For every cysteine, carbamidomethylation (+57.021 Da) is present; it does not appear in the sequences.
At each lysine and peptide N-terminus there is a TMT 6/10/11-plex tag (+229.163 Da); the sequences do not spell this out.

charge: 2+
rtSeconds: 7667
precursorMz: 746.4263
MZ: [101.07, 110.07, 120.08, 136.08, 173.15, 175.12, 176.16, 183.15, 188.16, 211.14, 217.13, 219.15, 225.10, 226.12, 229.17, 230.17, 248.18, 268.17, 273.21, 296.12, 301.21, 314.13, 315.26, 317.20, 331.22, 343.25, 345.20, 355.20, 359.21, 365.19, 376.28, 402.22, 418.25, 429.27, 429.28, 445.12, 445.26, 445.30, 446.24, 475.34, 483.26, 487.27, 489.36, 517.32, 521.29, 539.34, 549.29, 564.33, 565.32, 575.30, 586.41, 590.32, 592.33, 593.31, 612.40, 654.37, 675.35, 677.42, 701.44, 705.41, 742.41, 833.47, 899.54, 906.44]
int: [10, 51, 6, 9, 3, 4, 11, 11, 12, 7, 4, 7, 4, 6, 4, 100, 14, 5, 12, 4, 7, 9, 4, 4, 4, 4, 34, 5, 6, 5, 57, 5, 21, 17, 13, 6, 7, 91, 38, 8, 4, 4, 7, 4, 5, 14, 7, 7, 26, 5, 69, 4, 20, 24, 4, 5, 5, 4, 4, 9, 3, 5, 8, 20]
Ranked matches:
1. DTFPTDPIK, probability 99%
Modified residues: only the fixed ones
Elemental formula: C63[13C]8H112N12[15N]2O20
Calculated monoisotopic mass: 1490.8386 Da
Error: -0.4 ppm
Intensity explained: 49%
Cleavages seen: 7 of 8
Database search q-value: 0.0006
Organism: Homo sapiens
Measured neutral mass: 1490.838 Da
Specificity: one end was not made by the enzyme
Order not shown by the fragments: P4-T5
Matched peaks: 230.17 is tag ion | 586.41 is y3 | 376.28 is y1 | 446.24 is b2 | 345.20 is b1 | 565.32 is a3 | 593.31 is b3 | 418.25 is a2 | 906.44 is b6 | 314.13 is PTD internal | 899.54 is y6 | 489.36 is y2 | 120.08 is immonium F | 575.30 is b3-18 | 317.20 is a1 | 296.12 is PTD-18 internal | 701.44 is y4

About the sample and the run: Sample source (organism): Homo sapiens. The sample: material: seminal plasma. The proteins were cleaved with trypsin. Spectra were acquired by HCD fragmentation; the instrument was LTQ Orbitrap Velos.